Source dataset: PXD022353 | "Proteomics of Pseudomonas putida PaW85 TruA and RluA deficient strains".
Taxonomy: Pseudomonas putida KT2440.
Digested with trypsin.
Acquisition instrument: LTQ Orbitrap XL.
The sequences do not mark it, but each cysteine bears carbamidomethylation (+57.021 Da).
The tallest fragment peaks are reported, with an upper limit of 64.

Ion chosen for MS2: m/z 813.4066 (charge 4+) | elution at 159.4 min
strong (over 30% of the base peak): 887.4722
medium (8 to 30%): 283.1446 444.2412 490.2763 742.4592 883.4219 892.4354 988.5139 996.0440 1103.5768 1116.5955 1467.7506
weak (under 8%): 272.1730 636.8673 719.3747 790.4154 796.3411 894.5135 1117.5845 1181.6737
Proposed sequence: FYTAVLKAPESPYPPEQSEQTPATQFAPR 90%
Theoretical neutral mass: 3249.5982 Da
Error: -0.3 ppm
Share of listed intensity explained: 85%
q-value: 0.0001
Taxon: Pseudomonas putida
Precursor neutral mass: 3249.597 Da
Stretches of unproven order: F1-A8, P9-Y13, P14-E19, T24-Q25, F26-A27, P28-R29
Fragment annotation: 272.17 = y2 | 283.14 = a2 | 444.24 = y8++ | 490.28 = y4 | 719.37 = y6 | 790.42 = y7 | 883.42 = y16-H2O++ | 887.47 = y8 | 892.44 = y16++ | 894.51 = b8 | 988.51 = y9 | 1103.58 = b10-NH3 | 1116.60 = y10 | 1467.75 = b13